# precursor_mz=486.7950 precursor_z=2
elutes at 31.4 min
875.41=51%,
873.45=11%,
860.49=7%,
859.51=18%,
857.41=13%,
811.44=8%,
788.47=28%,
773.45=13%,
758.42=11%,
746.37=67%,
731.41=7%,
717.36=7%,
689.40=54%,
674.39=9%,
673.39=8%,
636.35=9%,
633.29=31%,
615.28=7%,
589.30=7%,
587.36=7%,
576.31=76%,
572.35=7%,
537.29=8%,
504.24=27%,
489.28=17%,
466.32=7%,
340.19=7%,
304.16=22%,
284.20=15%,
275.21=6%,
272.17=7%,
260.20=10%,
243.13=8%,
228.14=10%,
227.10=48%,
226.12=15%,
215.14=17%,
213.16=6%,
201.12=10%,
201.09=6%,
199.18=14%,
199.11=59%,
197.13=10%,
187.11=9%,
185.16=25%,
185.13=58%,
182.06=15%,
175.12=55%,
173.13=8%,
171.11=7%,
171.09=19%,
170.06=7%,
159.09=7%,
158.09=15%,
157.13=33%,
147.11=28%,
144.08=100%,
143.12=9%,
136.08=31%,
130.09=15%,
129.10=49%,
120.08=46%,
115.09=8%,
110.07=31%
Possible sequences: {"LAVISGVGTR": "50%", "IAVISGVGTR": "50%"}
Leucine and isoleucine cannot be told apart here.
Annotation (top candidate): {"157.13": "a2", "158.09": "y1-NH3", "175.12": "y1", "185.13": "b2", "284.20": "b3", "489.28": "y5", "576.31": "y6", "689.40": "y7", "788.47": "y8", "859.51": "y9"}

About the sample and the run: The sample was taken from Triticum aestivum. The sample: material: protoplasts; genotype: transient expression of TaSGT1-GFP; treatment: bait TaSGT1-GFP; time: 16 h after transfection; extract: immunoprecipitation eluate. Digested with trypsin. Fragmented by HCD.